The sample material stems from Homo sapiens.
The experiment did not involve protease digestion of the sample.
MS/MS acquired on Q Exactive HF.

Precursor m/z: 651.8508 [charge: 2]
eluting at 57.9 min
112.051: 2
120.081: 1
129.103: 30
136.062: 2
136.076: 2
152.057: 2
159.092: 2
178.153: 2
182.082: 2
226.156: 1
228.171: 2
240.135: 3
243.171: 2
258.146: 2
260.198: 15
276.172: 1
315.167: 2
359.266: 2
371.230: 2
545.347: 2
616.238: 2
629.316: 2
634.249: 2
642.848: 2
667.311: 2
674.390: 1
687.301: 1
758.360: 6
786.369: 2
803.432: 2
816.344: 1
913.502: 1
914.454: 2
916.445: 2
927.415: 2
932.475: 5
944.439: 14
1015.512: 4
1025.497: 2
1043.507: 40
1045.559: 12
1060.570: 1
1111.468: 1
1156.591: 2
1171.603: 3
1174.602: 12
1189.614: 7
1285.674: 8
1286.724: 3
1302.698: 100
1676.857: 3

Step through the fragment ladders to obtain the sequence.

The precursor at m/z 651.8508 with charge 2+ has a neutral mass of 1301.687 Da.

y-ion series, C-terminus onward, starting at 19.018 (water plus a proton):
y2 260.198: +241.180 = a mass that would fit K + L/I
y3 359.266: +99.068 = V
y4 545.347: +186.081 = W
y5 674.390: +129.043 = E
y6 803.432: +129.042 = E
y7 932.475: +129.043 = E
y8 1045.559: +113.084 = L/I
y9 1174.602: +129.043 = E
Delta (MH+ - last y): 128.09 = K

The b-ion series, read from the N-terminus, with a start of 1.007 (one proton):
b2 258.146: +257.139 = a mass that would fit E + K, or R + T
b3 371.230: +113.084 = L/I
b5 629.316: +258.086 = a gap consistent with E + E
b6 758.360: +129.044 = E
b7 944.439: +186.079 = W
b8 1043.507: +99.068 = V
b9 1171.603: +128.096 = K
MH+ less water exceeds the last b ion by 113.08, corresponding to L/I

Answer: the peptide is KELEEEWVKL, with calculated mass 1301.687 Da. The steps do not tell L from I, so the letters chosen there are not shown by the ladders.

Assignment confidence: 0.99
Peaks accounted for: 159.092 [immonium W] | 228.171 [internal VK] | 240.135 [b2-H2O] | 243.171 [y2-NH3] | 258.146 [b2] | 260.198 [y2] | 359.266 [y3] | 371.230 [b3] | 545.347 [y4] | 629.316 [b5] | 642.848 [parent-H2O 2+] | 674.390 [y5] | 758.360 [b6] | 803.432 [y6] | 916.445 [a7] | 927.415 [b7-NH3] | 932.475 [y7] | 944.439 [b7] | 1015.512 [a8] | 1025.497 [b8-H2O] | 1043.507 [b8] | 1045.559 [y8] | 1156.591 [y9-H2O] | 1171.603 [b9] | 1174.602 [y9] | 1302.698 [parent]